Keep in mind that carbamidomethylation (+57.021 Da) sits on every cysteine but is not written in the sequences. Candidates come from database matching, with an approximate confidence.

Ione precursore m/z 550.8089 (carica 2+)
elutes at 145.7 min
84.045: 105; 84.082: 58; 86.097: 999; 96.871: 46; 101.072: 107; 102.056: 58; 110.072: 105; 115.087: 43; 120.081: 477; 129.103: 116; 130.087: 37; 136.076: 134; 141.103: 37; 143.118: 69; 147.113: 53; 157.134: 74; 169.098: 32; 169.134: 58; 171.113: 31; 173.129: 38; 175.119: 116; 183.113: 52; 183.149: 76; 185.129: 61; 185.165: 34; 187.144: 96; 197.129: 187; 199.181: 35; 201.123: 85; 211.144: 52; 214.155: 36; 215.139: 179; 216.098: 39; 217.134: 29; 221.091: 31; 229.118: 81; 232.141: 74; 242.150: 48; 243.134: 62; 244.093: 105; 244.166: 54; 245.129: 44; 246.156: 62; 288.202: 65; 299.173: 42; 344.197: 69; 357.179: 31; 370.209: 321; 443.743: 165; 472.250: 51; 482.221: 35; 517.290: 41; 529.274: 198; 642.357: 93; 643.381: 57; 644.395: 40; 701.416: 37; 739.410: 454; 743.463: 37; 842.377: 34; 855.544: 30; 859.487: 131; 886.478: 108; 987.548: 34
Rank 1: ITFPIGPEAR [very strong, 99%]
PTMs: none
Elemental formula: C51H81N13O14
Calculated monoisotopic mass: 1099.6026 Da
Error: +0.6 ppm
Bond coverage: 7 of 9
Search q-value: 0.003
Observed mass: 1099.603 Da
Order not shown by the fragments: I1-T2, P7-E8
Interpreted peaks: 84.045 (Imm-E-18); 86.097 (Imm-L/I); 102.056 (Imm-E); 120.081 (Imm-F); 143.118 (internal IG-28); 171.113 (internal IG); 175.119 (y1); 183.149 (internal PI-28); 187.144 (a2); 197.129 (b2-18); 211.144 (internal PI); 215.139 (b2); 217.134 (internal FP-28); 245.129 (internal FP); 246.156 (y2); 344.197 (b3-18); 370.209 (y7^2); 443.743 (y8^2); 472.250 (y4); 529.274 (y5); 642.357 (y6); 739.410 (y7); 886.478 (y8)

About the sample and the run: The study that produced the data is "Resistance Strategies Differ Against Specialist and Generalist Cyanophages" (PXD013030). Recorded for this sample: organism: Synechococcus; treatment: cyanophage infection. Cleaved with trypsin. Run on Q Exactive, fragmented with HCD.